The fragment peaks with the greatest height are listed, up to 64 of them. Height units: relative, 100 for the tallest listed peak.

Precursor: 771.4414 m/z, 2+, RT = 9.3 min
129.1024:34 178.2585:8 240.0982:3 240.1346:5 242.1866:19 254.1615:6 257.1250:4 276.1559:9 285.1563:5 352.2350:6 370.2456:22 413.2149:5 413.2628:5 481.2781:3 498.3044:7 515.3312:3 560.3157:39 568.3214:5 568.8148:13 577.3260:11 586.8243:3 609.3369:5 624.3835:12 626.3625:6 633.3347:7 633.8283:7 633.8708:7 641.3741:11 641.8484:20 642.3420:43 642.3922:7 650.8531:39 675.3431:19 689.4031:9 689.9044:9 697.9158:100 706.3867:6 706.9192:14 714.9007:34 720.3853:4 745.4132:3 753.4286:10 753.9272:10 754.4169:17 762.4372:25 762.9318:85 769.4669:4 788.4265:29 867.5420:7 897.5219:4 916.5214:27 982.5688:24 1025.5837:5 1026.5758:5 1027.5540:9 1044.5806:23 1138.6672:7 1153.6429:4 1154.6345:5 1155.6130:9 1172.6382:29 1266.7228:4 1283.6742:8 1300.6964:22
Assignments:
y2+ +KE: 276.1559
y4+ +RQ: 560.3157
y5+ +D: 675.3431
y6+ +L: 788.4265
y7+ +K: 916.5214
y8+ +Q: 1044.5806
y9+ +Q: 1172.6382
y9++: 586.8243
y10+ +Q: 1300.6964
y10++: 650.8531
y11++ +K: 714.9007
b2+ +LK: 242.1866
b3+ +Q: 370.2456
b4+ +Q: 498.3044
b5+ +Q: 626.3625
b7+ +KL: 867.5420
b8+ +D: 982.5688
b9+ +R: 1138.6672
b10+ +Q: 1266.7228
b10++: 633.8708
b11++ +K: 697.9158
y8-H2O+: 1026.5758
y8-NH3+: 1027.5540
y9-H2O+: 1154.6345
y9-NH3+: 1155.6130
y10-NH3+: 1283.6742
y10-H2O++: 641.8484
y10-NH3++: 642.3420
y11-NH3++: 706.3867
b3-H2O+: 352.2350
b4-NH3+: 481.2781
b5-NH3+: 609.3369
b11-NH3++: 689.4031
precursor-H2O++: 762.4372
precursor-NH3++: 762.9318
int QQ: 257.1250
int RQK: 413.2628
b11-NH3++ 13C: 689.9044
Call: LKQQQKLDRQKE (confident, 99%)
Modified residues: none
Chemical formula: C65H116N22O21
Precursor mass error: -0.2 ppm
Protein match: Guanine nucleotide-binding protein-like 3 (GNL3, Q9BVP2)
Organism: Homo sapiens

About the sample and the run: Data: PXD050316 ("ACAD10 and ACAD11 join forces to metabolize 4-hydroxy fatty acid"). Taxon: Homo sapiens. Sample conditions: material: cell lysate affinity pull-down; extract: anti-HA pull-down. Enzymatic digestion was performed using Glu-C. Acquired on Orbitrap Fusion Lumos with HCD.